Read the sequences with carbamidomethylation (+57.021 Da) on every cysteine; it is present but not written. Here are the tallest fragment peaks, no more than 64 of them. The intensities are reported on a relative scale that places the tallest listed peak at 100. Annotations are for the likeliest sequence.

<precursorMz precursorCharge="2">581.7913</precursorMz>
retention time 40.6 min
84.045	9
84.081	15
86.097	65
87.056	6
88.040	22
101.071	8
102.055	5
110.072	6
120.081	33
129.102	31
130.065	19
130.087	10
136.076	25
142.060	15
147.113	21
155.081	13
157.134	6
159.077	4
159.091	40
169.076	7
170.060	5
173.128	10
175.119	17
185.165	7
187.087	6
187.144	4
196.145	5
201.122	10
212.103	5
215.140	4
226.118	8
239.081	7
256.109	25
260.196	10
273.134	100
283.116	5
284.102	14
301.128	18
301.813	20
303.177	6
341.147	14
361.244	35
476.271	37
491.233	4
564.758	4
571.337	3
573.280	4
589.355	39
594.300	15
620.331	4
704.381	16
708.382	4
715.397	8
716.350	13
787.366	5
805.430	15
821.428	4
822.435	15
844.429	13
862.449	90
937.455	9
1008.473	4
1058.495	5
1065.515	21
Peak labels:
ion	m/z
y1 +K	147.11
y2 +I	260.20
y3 +T	361.24
y4 +N(deam)	476.27
y5 +I	589.36
y6 +D	704.38
y7 +T	805.43
y8 +G	862.45
b2 +NW	301.13
y1-H2O	129.10
y1-NH3	130.09
b2-H2O	283.12
b2-NH3	284.10
a1	87.06
a2	273.13
precursor-NH3^2	573.28
int(GT)	159.08
int(TI-CO)	187.14
int(TI)	215.14
imm K-NH3	84.08
imm L/I	86.10
imm D	88.04
imm W	159.09
Assignment: NWGTDIN(deam)TIK
Estimated probability: 0.99
Other candidates: none
Chemical formula: C51H79N13O18 | Monoisotopic mass: 1161.5666 Da | Precursor mass error: +1.2 ppm | Backbone bonds with an ion: 8 of 9 | Protein: Glutamate pyruvate transaminase (SMACR_06144, A0A8S8ZJI5) | Protein's organism: Sordaria macrospora

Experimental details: Sample origin: Sordaria macrospora. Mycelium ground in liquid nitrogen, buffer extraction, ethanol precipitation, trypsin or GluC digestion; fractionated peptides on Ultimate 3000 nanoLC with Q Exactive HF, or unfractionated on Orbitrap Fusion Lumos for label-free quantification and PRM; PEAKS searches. Experimental condition: strain: R19027 (wild type); genotype: wild type; genome: PRJNA391581; material: mycelium; time: 7 days; medium: BMM liquid medium; method: trypsin digestion, pH 8. Proteolysis was carried out with trypsin.